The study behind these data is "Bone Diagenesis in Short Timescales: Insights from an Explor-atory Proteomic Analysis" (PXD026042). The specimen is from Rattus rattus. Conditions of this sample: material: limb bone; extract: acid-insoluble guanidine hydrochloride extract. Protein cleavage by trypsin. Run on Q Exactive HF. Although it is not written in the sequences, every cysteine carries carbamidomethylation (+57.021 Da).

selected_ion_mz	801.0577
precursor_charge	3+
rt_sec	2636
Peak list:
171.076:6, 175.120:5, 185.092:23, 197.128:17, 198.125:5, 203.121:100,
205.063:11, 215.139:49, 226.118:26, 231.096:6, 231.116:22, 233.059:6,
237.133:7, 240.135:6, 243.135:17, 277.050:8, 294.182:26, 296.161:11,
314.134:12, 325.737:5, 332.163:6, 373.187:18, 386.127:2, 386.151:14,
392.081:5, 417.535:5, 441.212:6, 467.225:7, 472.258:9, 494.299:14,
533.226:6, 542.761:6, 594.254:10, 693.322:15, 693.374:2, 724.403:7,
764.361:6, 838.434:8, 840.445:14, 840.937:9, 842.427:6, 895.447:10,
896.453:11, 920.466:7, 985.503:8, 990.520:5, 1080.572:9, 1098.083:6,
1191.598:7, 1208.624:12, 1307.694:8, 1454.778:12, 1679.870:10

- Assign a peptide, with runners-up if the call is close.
  MVTTECPQFVQNKNTESLFK (confident)

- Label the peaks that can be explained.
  {"a2": 203.121, "b2": 231.116, "y2": 294.182, "b3": 332.163, "int PQF": 373.187, "int CPQ": 386.151, "int PQFV": 472.258, "y4": 494.299, "y7": 838.434, "y14^2": 840.445, "y15^2": 920.466, "y9": 1080.572, "y10-17": 1191.598, "y10": 1208.624, "y11": 1307.694, "y12": 1454.778, "y14": 1679.870}

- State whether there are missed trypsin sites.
  1 skipped, after K13.